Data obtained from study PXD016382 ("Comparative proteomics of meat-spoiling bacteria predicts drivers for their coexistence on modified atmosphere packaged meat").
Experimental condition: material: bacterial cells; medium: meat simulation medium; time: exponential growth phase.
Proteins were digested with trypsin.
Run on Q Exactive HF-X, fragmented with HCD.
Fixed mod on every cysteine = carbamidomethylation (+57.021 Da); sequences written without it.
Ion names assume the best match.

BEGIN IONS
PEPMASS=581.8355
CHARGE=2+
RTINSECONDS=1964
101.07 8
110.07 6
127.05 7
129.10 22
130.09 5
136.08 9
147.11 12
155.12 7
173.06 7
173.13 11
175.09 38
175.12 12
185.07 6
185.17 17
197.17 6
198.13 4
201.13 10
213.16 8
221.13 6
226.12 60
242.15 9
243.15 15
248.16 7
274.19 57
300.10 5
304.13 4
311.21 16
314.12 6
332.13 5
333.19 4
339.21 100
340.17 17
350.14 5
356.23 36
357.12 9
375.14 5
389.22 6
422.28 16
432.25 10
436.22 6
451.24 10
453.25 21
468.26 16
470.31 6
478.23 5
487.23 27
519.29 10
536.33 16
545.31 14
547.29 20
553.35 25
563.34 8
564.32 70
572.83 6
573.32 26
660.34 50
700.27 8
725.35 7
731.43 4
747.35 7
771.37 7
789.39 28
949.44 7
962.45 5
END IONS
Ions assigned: none
Proposed peptide: no peptide assigned